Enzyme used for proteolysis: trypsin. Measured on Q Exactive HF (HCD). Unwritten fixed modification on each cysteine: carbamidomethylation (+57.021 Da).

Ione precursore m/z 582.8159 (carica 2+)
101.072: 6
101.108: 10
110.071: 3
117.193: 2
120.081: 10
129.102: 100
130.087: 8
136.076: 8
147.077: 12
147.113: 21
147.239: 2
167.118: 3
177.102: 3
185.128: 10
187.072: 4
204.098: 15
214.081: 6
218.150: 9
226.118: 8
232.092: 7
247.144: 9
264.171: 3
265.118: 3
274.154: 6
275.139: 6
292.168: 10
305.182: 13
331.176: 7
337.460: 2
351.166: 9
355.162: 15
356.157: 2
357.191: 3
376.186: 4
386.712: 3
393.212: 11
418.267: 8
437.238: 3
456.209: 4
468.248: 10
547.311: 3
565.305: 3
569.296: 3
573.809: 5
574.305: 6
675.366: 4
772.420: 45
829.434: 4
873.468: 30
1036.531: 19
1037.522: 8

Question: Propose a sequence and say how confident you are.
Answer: KYTPQEISAK
Conf.: high
Other candidates: n/a

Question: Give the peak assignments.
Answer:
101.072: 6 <Q immonium>
101.108: 10 <a1>
110.071: 3 <none>
117.193: 2 <none>
120.081: 10 <none>
129.102: 100 <y1-H2O>
130.087: 8 <y1-NH3>
136.076: 8 <Y immonium>
147.077: 12 <none>
147.113: 21 <y1>
147.239: 2 <none>
167.118: 3 <none>
177.102: 3 <none>
185.128: 10 <none>
187.072: 4 <none>
204.098: 15 <none>
214.081: 6 <none>
218.150: 9 <y2>
226.118: 8 <internal-PQ>
232.092: 7 <none>
247.144: 9 <none>
264.171: 3 <a2>
265.118: 3 <internal-YT>
274.154: 6 <y5(2+)>
275.139: 6 <b2-NH3>
292.168: 10 <b2>
305.182: 13 <y3>
331.176: 7 <none>
337.460: 2 <none>
351.166: 9 <none>
355.162: 15 <internal-PQE>
356.157: 2 <none>
357.191: 3 <none>
376.186: 4 <b3-NH3>
386.712: 3 <y7(2+)>
393.212: 11 <b3>
418.267: 8 <y4>
437.238: 3 <y8(2+)>
456.209: 4 <internal-TPQE>
468.248: 10 <internal-PQEI>
547.311: 3 <y5>
565.305: 3 <none>
569.296: 3 <none>
573.809: 5 <prec-H2O(2+)>
574.305: 6 <prec-NH3(2+)>
675.366: 4 <y6>
772.420: 45 <y7>
829.434: 4 <none>
873.468: 30 <y8>
1036.531: 19 <y9>
1037.522: 8 <none>

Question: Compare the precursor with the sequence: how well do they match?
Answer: Calculated m/z: 582.8166; error: -1.2 ppm.

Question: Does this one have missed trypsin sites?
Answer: 1, after K1.